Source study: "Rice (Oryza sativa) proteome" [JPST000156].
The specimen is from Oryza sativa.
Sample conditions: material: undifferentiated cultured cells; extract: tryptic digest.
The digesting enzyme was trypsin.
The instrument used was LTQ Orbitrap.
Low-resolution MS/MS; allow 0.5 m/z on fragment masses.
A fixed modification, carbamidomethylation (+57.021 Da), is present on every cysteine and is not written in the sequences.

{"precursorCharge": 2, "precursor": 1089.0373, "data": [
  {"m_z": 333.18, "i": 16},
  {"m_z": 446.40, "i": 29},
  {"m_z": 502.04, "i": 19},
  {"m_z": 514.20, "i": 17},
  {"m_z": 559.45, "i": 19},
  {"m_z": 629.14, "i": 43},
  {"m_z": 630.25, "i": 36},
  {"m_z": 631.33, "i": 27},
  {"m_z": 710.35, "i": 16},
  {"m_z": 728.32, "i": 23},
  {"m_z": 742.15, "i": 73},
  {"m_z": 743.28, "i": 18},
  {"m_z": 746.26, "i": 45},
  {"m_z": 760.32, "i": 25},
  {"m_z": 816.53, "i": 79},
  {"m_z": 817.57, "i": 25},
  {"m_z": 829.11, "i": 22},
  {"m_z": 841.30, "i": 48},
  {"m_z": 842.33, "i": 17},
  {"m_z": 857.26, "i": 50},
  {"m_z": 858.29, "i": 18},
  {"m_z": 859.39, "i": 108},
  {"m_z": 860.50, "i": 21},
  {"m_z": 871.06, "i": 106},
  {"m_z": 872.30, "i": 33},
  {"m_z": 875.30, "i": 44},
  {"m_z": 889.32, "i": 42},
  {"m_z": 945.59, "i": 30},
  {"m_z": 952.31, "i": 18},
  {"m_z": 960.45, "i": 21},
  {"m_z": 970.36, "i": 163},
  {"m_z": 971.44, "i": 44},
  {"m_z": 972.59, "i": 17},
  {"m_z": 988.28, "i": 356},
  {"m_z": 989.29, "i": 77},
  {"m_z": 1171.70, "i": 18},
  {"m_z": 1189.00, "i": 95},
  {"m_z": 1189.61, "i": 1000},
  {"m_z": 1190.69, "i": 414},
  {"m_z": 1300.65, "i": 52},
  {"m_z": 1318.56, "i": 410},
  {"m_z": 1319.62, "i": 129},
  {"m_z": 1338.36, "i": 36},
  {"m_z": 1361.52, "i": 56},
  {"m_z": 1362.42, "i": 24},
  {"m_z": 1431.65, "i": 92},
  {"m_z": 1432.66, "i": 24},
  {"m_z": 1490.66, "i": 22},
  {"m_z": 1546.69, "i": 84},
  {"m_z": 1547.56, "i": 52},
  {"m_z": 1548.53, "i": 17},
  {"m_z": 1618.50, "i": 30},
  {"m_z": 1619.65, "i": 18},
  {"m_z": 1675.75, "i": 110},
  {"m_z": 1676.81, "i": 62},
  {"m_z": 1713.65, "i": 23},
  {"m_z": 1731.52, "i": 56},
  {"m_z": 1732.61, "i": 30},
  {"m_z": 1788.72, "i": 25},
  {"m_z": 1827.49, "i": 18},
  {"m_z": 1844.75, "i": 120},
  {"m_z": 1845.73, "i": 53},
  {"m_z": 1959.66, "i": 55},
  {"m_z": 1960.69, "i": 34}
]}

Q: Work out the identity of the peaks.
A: 333.18 y3, 446.40 y4, 816.53 y8, 945.59 y9, 1189.61 y11, 1318.56 y12, 1431.65 y13, 1546.69 y14, 1675.75 y15, 1788.72 y16, 746.26 b7, 859.39 b8, 988.28 b9, 1361.52 b12, 1618.50 b15, 1844.75 b17, 1959.66 b18, 1300.65 y12-H2O, 728.32 b7-H2O, 841.30 b8-H2O, 970.36 b9-H2O, 1713.65 b16-H2O, 817.57 y8 M+1, 842.33 b8-H2O M+1, 860.50 b8 M+1, 971.44 b9-H2O M+1, 989.29 b9 M+1, 1190.69 y11 M+1, 1319.62 y12 M+1, 1362.42 b12 M+1, 1432.66 y13 M+1, 1619.65 b15 M+1, 1676.81 y15 M+1, 1845.73 b17 M+1, 1960.69 b18 M+1

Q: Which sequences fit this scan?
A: VSAMIEDLEPFEGEALLDAK [secure]

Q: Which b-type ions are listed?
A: b7, b8, b9, b12, b15, b17 and b18.

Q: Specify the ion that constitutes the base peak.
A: That's y11 at m/z 1189.61, in other words the last 11 residues (PFEGEALLDAK), charge 1+.